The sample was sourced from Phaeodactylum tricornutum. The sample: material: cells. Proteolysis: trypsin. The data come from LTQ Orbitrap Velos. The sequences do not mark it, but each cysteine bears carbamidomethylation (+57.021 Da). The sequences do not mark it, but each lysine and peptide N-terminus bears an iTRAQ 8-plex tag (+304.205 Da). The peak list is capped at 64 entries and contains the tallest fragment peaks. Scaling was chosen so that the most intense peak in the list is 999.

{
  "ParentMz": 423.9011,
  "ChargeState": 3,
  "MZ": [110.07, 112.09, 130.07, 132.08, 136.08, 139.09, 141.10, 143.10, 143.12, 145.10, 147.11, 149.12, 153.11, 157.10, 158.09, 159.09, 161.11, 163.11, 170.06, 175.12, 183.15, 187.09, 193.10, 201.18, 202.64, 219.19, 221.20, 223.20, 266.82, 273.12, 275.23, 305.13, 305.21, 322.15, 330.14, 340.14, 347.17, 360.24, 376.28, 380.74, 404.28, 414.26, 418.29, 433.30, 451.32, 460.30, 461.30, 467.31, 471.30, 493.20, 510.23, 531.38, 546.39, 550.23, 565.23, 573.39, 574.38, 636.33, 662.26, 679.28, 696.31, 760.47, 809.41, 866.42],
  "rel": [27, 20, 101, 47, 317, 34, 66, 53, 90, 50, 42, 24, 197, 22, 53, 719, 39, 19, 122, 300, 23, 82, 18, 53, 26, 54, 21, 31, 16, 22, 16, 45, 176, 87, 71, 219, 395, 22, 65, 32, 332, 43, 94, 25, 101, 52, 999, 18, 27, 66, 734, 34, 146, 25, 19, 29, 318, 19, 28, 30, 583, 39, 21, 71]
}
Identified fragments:
175.12	y1+
347.17	y3+
510.23	y4+
696.31	y5+
866.42	y7+
404.28	b1+
461.30	b2+
574.38	b3+
760.47	b4+
158.09	y1-NH3+
273.12	y2-NH3+
330.14	y3-NH3+
493.20	y4-NH3+
679.28	y5-NH3+
340.14	y5-NH3++
376.28	a1+
433.30	a2+
546.39	a3+
112.09	immonium R-NH3
136.08	immonium Y
159.09	immonium W
305.21	cleaved tag
Peptide: VGIWYGDR
Conf.: 99%
Other candidates: nothing close
Bonds covered: 6 of 7
From protein: NAD(P)-binding domain-containing protein (PTTT1_LOCUS31397, A0A8J9SAC1)
Protein positions: 57-64
Neutral mass: 1268.681 Da
Order taken from the database: G6-D7